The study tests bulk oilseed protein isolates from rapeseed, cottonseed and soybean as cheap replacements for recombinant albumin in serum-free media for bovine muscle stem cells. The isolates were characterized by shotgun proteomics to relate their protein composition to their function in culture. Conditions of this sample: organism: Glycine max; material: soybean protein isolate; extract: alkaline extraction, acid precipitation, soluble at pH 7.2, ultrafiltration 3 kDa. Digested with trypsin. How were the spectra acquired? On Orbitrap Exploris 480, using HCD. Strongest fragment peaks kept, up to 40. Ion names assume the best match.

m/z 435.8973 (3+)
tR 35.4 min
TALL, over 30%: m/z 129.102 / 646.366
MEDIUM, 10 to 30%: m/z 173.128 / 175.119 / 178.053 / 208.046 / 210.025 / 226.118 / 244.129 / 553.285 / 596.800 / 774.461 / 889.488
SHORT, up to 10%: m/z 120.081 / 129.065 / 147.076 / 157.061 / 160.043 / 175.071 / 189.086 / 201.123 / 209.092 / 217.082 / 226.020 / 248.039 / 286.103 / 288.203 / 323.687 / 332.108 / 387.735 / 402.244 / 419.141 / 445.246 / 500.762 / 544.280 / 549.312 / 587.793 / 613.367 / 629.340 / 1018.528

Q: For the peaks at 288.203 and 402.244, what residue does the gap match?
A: gap=114.041; residue=asparagine (N); residue mass=114.043

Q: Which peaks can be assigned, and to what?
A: y(1) (175.119) | y(2) (288.203) | y(3) (402.244) | y(4) (549.312) | y(5) (646.366) | y(5)++ (323.687) | y(6) (774.461) | y(6)++ (387.735) | y(7) (889.488) | y(7)++ (445.246) | y(8) (1018.528) | y(9)++ (553.285) | y(10)++ (596.800) | b(2) (201.123) | y(5)-NH3 (629.340) | y(8)-H2O++ (500.762) | y(9)-H2O++ (544.280) | y(10)-H2O++ (587.793) | a(2) (173.128) | internal SS-CO (147.076) | internal SS-H2O (157.061) | internal SS (175.071) | internal SE-CO (189.086) | internal SE (217.082) | internal DK (244.129) | internal SED (332.108) | internal SSED (419.141) | imm. F (120.081)

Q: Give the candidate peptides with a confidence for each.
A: ISSEDKPFNLR [secure, 99%]

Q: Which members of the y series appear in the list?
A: y1, y2, y3, y4, y5, y6, y7, y8, y9 and y10.